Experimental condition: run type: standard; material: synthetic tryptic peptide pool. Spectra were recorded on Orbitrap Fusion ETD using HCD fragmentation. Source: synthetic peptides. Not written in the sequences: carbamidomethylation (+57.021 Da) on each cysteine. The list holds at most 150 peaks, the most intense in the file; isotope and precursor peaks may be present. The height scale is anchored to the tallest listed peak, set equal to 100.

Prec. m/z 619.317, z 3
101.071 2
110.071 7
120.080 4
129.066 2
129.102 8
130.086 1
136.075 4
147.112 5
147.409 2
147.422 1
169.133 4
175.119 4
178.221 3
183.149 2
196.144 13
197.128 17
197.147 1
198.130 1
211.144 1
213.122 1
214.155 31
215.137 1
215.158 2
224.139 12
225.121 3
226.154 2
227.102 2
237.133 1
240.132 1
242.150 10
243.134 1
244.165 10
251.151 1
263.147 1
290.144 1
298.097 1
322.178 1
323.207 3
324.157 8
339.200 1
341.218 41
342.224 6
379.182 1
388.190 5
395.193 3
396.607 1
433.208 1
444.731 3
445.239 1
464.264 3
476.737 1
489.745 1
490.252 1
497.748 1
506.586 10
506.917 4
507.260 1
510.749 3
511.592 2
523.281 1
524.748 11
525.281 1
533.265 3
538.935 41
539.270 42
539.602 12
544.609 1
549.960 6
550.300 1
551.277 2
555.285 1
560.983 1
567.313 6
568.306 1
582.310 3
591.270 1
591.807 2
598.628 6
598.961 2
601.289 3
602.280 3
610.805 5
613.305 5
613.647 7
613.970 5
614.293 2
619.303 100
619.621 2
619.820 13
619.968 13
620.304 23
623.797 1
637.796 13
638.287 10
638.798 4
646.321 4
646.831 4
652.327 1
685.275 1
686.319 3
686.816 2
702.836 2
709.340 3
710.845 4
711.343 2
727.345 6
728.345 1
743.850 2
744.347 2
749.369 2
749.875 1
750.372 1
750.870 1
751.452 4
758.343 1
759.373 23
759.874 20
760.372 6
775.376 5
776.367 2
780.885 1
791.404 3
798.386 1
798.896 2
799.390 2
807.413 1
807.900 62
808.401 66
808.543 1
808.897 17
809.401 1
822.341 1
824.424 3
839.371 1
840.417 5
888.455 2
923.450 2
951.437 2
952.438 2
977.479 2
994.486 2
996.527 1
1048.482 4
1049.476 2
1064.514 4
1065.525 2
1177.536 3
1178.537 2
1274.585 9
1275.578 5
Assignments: 147.112 [y1 +K]; 244.165 [y2 +P]; 341.218 [y3 +P]; 567.313 [y5 +PE]; 727.345 [y6 +C]; 840.417 [y7 +L]; 977.479 [y8 +H]; 1064.514 [y9 +S]; 610.805 [y11++ +GV]; 646.321 [y12++ +A]; 710.845 [y13++ +E]; 759.373 [y14++ +P]; 506.586 [y14+++]; 807.900 [y15++ +P]; 538.935 [y15+++]; 242.150 [b2 +QL]; 339.200 [b3 +P]; 129.102 [y1-H2O]; 130.086 [y1-NH3]; 226.154 [y2-H2O]; 323.207 [y3-H2O]; 709.340 [y6-H2O]; 750.870 [y14-NH3++]; 798.896 [y15-H2O++]; 799.390 [y15-NH3++]; 224.139 [b2-H2O]; 225.121 [b2-NH3]; 322.178 [b3-NH3]; 749.369 [b14-H2O++]; 798.386 [b15-NH3++]; 101.071 [a1]; 214.155 [a2]; 613.305 [precursor-H2O+++]; 613.647 [precursor-NH3+++]; 129.066 [int. AG]; 183.149 [int. LP-CO]; 211.144 [int. LP]; 227.102 [int. PE]; 251.151 [int. HL]; 324.157 [int. PPE]; 395.193 [int. PPEA]; 551.277 [int. PPEAGV]; 110.071 [H immonium]; 215.158 [a2 isotope]; 342.224 [y3 isotope]; 506.917 [y14+++ isotope]; 507.260 [y14+++ 2nd isotope]; 539.270 [y15+++ isotope]; 539.602 [y15+++ 2nd isotope]; 646.831 [y12++ isotope]; 711.343 [y13++ isotope]; 728.345 [y6 isotope]; 749.875 [b14-H2O++ isotope]; 750.372 [b14-H2O++ 2nd isotope]; 759.874 [y14++ isotope]; 760.372 [y14++ 2nd isotope]; 808.401 [y15++ isotope]; 808.897 [y15++ 2nd isotope]; 809.401 [y15++ 3rd isotope]; 1065.525 [y9 isotope]
Rank 1: QLPPEAGVSHLCPEPPK
ID confidence: 0.99
Molecular formula: C82H130N22O25S
Theoretical neutral mass: 1854.9298 Da
Bonds covered: 13 of 16
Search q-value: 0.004